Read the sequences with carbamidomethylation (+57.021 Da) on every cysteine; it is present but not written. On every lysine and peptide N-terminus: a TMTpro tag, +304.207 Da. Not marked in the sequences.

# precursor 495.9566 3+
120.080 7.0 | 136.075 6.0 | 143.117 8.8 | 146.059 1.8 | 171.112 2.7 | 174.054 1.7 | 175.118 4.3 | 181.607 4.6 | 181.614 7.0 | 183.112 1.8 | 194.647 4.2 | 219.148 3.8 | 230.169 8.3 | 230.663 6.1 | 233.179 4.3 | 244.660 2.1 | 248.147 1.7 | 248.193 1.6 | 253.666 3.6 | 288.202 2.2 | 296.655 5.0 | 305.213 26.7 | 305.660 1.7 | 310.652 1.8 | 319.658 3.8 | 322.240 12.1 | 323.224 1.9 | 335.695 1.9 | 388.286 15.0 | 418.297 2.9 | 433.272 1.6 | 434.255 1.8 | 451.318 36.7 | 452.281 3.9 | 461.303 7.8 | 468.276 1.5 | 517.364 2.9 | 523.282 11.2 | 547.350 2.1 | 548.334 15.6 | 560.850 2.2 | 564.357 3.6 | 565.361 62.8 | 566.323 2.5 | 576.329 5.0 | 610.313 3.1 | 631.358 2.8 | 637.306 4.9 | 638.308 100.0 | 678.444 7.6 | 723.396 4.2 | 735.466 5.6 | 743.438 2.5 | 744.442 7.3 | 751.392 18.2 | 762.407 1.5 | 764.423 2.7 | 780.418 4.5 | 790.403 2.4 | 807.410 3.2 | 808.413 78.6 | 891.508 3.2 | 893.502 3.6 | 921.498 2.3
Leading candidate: W[Dioxidation]DLGLNK (90%)
Formula: C55[13C]14H110N12[15N]4O19
Theoretical neutral mass: 1484.8484 Da
Precursor mass error: -0.3 ppm
Intensity explained: 69%
Backbone bonds with an ion: 6 of 6
Protein match: Regulator of nonsense transcripts 1 (UPF1, Q92900)
Species: Homo sapiens
Precursor neutral mass: 1484.848 Da
Annotation:
int LG-28 143.117
int LG 171.112
cleaved tag 305.213
y1 451.318
b1 523.282
y2-18 547.350
y2-17 548.334
y2 565.361
a2 610.313
b2 638.308
y3 678.444
a3 723.396
y4 735.466
b3 751.392
a4 780.418
b4-18 790.403
b4 808.413
a5 893.502
b5 921.498

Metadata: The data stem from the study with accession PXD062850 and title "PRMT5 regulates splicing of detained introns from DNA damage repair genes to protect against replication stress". Source species: Homo sapiens. Sample conditions: material: Merkel cell carcinoma cells. For digestion, trypsin was used. Peptides were fragmented with HCD and the spectra were recorded on Orbitrap Eclipse.